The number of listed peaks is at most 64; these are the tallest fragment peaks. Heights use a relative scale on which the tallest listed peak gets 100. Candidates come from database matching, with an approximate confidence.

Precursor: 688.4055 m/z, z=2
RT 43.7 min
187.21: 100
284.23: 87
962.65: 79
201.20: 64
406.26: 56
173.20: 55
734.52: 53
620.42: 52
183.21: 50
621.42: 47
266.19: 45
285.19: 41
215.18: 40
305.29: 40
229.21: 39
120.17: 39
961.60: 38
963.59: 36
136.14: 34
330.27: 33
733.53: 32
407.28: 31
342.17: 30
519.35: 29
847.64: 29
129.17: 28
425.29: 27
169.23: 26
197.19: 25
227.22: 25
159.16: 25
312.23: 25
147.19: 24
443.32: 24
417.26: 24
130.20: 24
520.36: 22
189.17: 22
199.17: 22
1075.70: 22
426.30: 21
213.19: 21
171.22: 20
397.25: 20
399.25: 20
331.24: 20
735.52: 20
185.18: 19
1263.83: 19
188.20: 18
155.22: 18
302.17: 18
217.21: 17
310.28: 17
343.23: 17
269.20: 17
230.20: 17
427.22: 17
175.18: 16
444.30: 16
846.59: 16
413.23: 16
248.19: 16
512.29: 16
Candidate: ISTIDIITLTGTK (confidence 0.99)
PTMs: none | Chemical formula: C61H110N14O21 | Monoisotopic mass: 1374.7970 Da | Mass error: -0.4 ppm | Intensity explained: 32% | Backbone bonds with an ion: 11 of 12 | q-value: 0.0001 | Stretches of unproven order: I1-S2
Annotation: y1-H2O = 129.17, y1 = 147.19, a2 = 173.20, b2-H2O = 183.21, b2 = 201.20, y2 = 248.19, b3-H2O = 284.23, b3 = 302.17, y3 = 305.29, b4-H2O = 397.25, y4 = 406.26, b5-H2O = 512.29, y5 = 519.35, y6 = 620.42, y7 = 733.53, y8 = 846.59, y9 = 961.60

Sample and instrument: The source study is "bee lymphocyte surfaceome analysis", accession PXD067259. Biological source: Apis mellifera. Conditions of this sample: material: hemocytes; extract: cell-surface tryptic shaving peptides. Protease for the digest: trypsin. The mass spectrometer used was Orbitrap Exploris 240, with HCD as the fragmentation method. Fragments were measured at unit resolution, so match them within 0.5 m/z.